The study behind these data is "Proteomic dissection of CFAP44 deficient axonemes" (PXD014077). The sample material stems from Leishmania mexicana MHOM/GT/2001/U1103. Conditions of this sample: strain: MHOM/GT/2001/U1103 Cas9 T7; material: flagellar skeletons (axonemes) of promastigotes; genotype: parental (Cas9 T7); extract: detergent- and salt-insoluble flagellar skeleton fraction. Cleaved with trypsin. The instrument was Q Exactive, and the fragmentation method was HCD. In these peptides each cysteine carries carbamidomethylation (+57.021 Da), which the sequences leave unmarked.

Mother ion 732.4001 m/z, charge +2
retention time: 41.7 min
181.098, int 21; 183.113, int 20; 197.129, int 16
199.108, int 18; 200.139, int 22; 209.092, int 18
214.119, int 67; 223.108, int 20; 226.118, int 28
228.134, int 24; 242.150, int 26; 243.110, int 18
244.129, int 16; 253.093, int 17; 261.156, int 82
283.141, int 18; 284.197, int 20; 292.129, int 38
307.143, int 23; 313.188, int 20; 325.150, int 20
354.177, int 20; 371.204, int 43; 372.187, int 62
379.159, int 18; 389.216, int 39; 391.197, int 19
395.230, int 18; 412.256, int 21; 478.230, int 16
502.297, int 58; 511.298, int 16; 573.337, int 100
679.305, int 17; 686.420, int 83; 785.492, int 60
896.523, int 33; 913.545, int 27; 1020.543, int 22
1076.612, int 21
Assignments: 261.156 y2, 389.216 y3, 502.297 y4, 573.337 y5, 686.420 y6, 785.492 y7, 913.545 y8, 1076.612 y9, 214.119 b3, 679.305 b7, 244.129 y2-NH3, 371.204 y3-H2O, 372.187 y3-NH3, 896.523 y8-NH3, 283.141 b4-H2O, 200.139 int QV-CO, 228.134 int QV, 242.150 int LQ, 243.110 int QN, 284.197 int VIA, 292.129 int YQ, 313.188 int ALQ, 379.159 int SYQ, 391.197 int YQV, 412.256 int QVIA, 478.230 int SYQV
Match: VGGSSYQVIALQNK, probability 0.99
Elemental formula: C64H106N18O21 | Monoisotopic mass: 1462.7780 Da | Cleavages seen: 9 of 13 | Source protein: Abnormal spindle-like microcephaly-associated protein ASH domain-containing protein (LMXM_36_2880, E9AT66) | Organism: Leishmania mexicana | Observed mass: 1462.786 Da